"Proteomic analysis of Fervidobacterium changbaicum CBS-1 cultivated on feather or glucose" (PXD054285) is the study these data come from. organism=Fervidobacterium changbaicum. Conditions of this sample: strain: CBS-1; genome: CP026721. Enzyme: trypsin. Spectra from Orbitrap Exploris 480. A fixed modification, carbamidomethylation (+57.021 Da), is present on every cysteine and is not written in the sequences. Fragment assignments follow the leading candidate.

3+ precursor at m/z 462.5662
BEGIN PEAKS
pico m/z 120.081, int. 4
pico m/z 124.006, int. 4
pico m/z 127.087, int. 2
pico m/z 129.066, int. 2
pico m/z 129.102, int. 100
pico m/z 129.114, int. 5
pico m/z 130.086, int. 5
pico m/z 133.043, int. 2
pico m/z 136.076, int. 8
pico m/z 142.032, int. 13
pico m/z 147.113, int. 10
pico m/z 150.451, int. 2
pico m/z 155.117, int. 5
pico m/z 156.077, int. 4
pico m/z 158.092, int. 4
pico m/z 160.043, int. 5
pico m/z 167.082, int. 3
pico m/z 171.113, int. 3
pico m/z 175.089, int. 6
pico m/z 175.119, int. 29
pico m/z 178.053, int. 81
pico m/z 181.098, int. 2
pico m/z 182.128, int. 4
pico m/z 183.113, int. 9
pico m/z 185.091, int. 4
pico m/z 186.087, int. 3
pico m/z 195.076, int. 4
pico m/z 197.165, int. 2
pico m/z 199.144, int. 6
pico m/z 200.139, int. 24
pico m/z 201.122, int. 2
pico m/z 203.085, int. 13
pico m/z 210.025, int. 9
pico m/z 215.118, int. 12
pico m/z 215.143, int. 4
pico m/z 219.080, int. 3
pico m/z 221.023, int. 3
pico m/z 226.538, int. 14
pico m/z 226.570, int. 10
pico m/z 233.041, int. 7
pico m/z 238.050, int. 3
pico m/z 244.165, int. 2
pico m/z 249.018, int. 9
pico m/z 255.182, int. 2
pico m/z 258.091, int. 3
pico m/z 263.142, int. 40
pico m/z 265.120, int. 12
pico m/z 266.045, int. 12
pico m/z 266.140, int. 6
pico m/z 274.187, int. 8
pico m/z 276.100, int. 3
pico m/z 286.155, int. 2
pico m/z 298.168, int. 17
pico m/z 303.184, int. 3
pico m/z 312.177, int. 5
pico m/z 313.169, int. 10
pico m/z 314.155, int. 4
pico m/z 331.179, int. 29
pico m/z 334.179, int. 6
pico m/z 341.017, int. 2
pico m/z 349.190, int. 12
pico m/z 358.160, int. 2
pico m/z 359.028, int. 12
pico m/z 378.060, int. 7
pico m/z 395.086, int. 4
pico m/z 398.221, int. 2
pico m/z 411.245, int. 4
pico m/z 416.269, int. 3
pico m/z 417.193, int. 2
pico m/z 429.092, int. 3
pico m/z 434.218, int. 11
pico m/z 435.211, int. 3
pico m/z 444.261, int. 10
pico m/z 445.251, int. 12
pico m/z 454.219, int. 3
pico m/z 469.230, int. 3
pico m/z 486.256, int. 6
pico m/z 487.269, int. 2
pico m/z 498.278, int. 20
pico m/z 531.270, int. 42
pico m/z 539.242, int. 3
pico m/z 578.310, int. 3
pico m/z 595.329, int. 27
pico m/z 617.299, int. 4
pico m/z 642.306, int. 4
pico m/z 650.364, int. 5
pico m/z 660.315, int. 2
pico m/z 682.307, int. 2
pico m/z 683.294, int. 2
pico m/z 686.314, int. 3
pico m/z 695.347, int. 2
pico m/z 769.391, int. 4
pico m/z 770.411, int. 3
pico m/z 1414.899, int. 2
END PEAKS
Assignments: {"175.119": "y1 +R", "312.177": "y2 +H", "411.245": "y3 +V", "498.278": "y4 +S", "595.329": "y5 +P", "298.168": "y5++", "769.391": "y7 +SS", "486.256": "b4", "617.299": "b5 +M", "158.092": "y1-NH3", "578.310": "y5-NH3", "469.230": "b4-NH3", "686.314": "b6-H2O", "129.114": "immonium R"}
ID: KEIDMSSPSVHR
Confidence: 0.99
Mods: none; Calculated mass: 1384.6769 Da; Error: -0.1 ppm; Cleavages seen: 7 of 11; Source protein: 4Fe-4S dicluster domain-containing protein (CBS1_09600, A0ABX5QU33); Residues: 130-141; Precursor neutral mass: 1384.677 Da; Specificity: one end was not made by the enzyme; Order not shown by the fragments: K1-D4